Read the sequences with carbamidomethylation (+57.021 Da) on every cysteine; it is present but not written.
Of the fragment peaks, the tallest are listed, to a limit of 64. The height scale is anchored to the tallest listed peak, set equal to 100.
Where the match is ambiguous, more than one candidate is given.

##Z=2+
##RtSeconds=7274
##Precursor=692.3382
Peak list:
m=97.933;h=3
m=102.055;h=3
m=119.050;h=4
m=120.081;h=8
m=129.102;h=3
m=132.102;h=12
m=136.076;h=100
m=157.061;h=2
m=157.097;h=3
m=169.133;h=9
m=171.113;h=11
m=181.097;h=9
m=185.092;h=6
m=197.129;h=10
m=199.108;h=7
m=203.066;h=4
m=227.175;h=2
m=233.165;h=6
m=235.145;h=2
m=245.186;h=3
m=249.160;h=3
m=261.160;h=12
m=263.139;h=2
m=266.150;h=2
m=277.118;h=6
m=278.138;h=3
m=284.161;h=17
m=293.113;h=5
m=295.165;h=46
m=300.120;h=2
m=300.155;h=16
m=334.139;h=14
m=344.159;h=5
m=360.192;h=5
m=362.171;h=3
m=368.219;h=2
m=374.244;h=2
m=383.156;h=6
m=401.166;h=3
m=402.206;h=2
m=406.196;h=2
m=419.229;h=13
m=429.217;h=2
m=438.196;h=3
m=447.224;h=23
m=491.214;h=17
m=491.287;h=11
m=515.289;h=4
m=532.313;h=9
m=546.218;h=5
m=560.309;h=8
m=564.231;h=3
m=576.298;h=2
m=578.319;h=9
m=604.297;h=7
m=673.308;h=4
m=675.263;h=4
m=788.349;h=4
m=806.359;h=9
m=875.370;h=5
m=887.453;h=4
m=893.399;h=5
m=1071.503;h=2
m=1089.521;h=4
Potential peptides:
  SDPTYEISPVYL (0.99)
PTMs: none | Calculated monoisotopic mass: 1382.6606 Da | Intensity explained: 72% | Backbone bonds with an ion: 8 of 11 | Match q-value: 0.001 | Protein match: Metalloendopeptidase (NEMVEDRAFT_v1g98917, A7RZN5) | Precursor neutral mass: 1382.662 Da | Peptide ends: one end was not made by the enzyme | Residues the ladder does not order: S1-D2, E6-I7, P9-V10
Annotation:
imm. E 102.055
y1 132.102
imm. Y 136.076
int(SP-CO) 157.097
int(PV-CO) 169.133
int(PT-CO) 171.113
int(PT-H2O) 181.097
int(SP) 185.092
int(PV) 197.129
int(PT) 199.108
b2 203.066
int(VY-CO) 235.145
int(VY) 263.139
int(SPV-H2O) 266.150
int(SPV) 284.161
int(YE) 293.113
y2 295.165
b3 300.120
int(PTY-H2O) 344.159
int(PVY) 360.192
int(PTY) 362.171
b4-H2O 383.156
b4 401.166
int(YEI) 406.196
int(SPVY) 447.224
int(PTYE) 491.214
y4 491.287
b5-H2O 546.218
y5-H2O 560.309
b5 564.231
y5 578.319
int(PTYEI) 604.297
b6-H2O 675.263
b7-H2O 788.349
b7 806.359
b10-H2O 1071.503

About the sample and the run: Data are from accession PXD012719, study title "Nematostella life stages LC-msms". The sample under study is from Nematostella vectensis. Cleaved with trypsin. Instrument = Q Exactive; fragmentation = HCD.